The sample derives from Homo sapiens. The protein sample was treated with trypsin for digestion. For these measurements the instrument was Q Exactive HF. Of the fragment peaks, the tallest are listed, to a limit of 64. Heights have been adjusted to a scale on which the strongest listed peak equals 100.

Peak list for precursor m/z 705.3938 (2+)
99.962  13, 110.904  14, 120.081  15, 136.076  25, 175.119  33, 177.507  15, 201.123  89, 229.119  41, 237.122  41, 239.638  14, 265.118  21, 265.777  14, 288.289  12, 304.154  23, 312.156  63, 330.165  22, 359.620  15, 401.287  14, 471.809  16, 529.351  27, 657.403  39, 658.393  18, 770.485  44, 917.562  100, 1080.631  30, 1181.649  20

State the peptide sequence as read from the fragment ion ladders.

At charge 2+, a precursor m/z of 705.3938 gives a neutral mass of 1408.773 Da.

Beginning at water plus a proton (19.018), read the y ions from the C-terminus:
y1 175.119: +156.101 = R
y3 401.287: +226.168 = perhaps L/I + L/I
y4 529.351: +128.064 = Q
y5 657.403: +128.052 = Q
y6 770.485: +113.082 = L/I
y7 917.562: +147.077 = F
y8 1080.631: +163.069 = Y
From: last y ion; to: whole peptide (MH+); difference: 329.15 = a stretch of undetermined residues

b series, reading in from the N-terminus, initial value a proton (1.007):
b2 229.119: +228.112 = tentatively D + L/I, or E + V, or M + P, order unknown
b3 330.165: +101.046 = T

Together the steps give {228.112}TYFLQQ{226.168}R, with each open stretch written as its mass. L is written for L/I.

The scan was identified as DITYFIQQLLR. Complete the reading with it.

DI accounts for the 228.112 gap (calc. 228.111).
LL accounts for the 226.168 gap (calc. 226.168).
The peptide's calculated mass is 1408.771 Da.

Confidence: 0.99
Peaks accounted for:
y1	175.119
y3	401.287
y4	529.351
y5	657.403
y6	770.485
y7	917.562
y8	1080.631
y9	1181.649
b2	229.119
b3	330.165
b3-H2O	312.156
a2	201.123
int. TY-CO	237.122
int. TY	265.118
immonium F	120.081
immonium Y	136.076